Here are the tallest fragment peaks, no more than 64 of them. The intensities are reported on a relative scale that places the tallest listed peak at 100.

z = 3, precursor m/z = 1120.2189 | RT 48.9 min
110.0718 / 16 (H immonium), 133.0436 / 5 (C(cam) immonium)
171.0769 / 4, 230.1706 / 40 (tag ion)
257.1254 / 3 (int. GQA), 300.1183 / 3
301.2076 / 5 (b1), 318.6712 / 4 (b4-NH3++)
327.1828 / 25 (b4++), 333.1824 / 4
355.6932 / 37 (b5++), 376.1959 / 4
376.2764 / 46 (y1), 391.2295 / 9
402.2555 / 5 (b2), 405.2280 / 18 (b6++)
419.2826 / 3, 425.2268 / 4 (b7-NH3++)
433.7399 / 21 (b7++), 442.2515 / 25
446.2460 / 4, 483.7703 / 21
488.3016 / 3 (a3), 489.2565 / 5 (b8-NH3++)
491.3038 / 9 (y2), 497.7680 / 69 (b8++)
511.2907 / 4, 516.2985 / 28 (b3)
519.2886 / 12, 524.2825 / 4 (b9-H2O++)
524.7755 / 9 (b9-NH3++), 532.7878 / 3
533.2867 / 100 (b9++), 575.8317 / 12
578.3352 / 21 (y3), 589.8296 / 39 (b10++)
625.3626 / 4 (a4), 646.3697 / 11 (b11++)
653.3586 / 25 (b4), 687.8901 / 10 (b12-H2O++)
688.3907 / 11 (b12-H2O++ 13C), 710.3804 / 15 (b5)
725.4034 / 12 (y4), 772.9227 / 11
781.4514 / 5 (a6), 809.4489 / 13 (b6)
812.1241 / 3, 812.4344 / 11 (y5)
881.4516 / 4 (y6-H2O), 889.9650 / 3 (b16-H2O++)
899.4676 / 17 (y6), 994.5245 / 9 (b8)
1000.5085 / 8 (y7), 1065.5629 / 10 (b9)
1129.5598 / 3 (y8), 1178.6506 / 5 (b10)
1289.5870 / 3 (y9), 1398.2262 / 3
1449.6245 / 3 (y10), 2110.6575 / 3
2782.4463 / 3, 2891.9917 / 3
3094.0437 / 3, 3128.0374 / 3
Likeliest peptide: (tmt)-ATNHGVGQAILTSTESLC(cam)C(cam)ETSSFSDK(tmt) - confident, 99%
PTMs: a TMT 6/10/11-plex tag on the N-terminus, carbamidomethylation on C18, carbamidomethylation on C19 and a TMT 6/10/11-plex tag on K27; Calculated monoisotopic mass: 3357.6223 Da; Precursor mass error: +3.8 ppm; Cleavages seen: 21 of 26; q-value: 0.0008; Species: Mus musculus; Precursor neutral mass: 3357.635 Da; Order not shown by the fragments: T12-L17

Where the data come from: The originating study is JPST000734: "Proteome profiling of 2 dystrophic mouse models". Sample origin: Mus musculus. Sample details: strain: C57BL/6 background; material: tibialis anterior muscle; health: mixed: healthy and Duchenne muscular dystrophy models; time: 80 weeks of age; multiplexed genotypes: wild type, mdx, mdx52 (3 mice each); fraction: IEF fraction 66. Proteins were subjected to digestion with trypsin. Instrument used: Q Exactive. Fragmentation used: HCD.